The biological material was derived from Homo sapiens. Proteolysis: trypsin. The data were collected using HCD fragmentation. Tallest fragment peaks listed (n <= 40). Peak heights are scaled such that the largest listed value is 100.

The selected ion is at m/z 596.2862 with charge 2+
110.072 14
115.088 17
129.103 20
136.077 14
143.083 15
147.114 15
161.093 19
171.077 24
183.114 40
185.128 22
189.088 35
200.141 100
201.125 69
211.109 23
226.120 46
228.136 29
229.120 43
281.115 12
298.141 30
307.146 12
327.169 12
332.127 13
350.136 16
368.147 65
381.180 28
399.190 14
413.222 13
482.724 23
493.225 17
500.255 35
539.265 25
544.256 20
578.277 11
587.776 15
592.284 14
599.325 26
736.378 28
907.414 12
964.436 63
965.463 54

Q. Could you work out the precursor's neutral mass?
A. It is 1190.558 Da, since (m/z − 1.00728) × 2 gives that value.

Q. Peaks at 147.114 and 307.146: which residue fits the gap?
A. Spacing 160.032 -> cysteine (C) with carbamidomethylation, residue mass 160.031.

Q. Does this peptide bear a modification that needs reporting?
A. Yes. Present: carbamidomethylation on C9.

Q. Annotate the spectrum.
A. y1 147.114, y2 307.146, y3 493.225, y7 907.414, y8 964.436, y8^2+ 482.724, y9^2+ 539.265, b2 228.136, y1-18 129.103, b2-17 211.109, a2 200.141, precursor-17^2+ 587.776, int NKDW 544.256

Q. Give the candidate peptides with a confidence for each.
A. NLGGNKDWC[Carbamidomethyl]K (99%)

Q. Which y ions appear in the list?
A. y1, y2, y3, y7, y8 and y9.

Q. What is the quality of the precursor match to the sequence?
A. The theoretical m/z is 596.2824, which gives an error of +6.4 ppm.

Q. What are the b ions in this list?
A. b2.